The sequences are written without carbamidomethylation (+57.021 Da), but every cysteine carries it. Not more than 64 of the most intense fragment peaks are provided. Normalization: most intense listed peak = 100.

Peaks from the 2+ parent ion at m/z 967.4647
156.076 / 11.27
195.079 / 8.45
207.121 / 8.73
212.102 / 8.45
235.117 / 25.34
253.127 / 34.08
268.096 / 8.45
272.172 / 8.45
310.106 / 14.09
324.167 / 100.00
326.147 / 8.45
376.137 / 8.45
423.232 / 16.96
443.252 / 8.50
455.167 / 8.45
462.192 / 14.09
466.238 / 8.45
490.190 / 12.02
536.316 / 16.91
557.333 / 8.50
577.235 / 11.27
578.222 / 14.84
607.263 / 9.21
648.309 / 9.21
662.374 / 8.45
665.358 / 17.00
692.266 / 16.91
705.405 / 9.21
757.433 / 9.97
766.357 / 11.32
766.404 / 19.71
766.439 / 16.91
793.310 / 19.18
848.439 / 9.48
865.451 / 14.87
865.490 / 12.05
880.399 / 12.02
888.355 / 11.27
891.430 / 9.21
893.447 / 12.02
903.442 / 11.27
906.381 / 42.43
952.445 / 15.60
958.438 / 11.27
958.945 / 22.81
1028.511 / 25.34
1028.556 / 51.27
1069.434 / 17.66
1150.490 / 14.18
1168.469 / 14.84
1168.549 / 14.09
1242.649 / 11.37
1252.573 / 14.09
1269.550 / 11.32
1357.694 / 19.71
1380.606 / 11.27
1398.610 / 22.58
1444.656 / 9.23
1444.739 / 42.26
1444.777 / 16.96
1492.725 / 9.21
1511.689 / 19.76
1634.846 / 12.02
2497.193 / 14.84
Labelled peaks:
156.076: y1
253.127: y2
324.167: y3
423.232: y4
536.316: y5
665.358: y6
766.404: y7
865.490: y8
1028.556: y9
1242.649: y11
1357.694: y12
1444.739: y13
212.102: b2
490.190: b4
577.235: b5
692.266: b6
793.310: b7
906.381: b8
1069.434: b9
1168.549: b10
1269.550: b11
1398.610: b12
1511.689: b13
235.117: y2-H2O
195.079: b2-NH3
310.106: b3-NH3
888.355: b8-H2O
1150.490: b10-H2O
1252.573: b11-NH3
1380.606: b12-H2O
462.192: a4
958.438: precursor-H2O++
958.945: precursor-NH3++
443.252: internal VTEL
Proposed peptides:
1) NPDYSDTLYVTELVAPH (prob. 95%)
Mods: none
Monoisotopic mass: 1932.9105 Da
Precursor mass error: +2.2 ppm
Share of listed intensity explained: 67%
Cleavages seen: 14 of 16
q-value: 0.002
Measured neutral mass: 1932.915 Da
Termini: one end was not made by the enzyme

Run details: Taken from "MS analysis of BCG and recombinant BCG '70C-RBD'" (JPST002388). Sample details: organism: Mycobacterium bovis BCG; medium: Sauton medium; extract: SDS-PAGE gel band, in-gel trypsin digest. Digestion of the proteins employed trypsin. Recorded on TripleTOF 5600.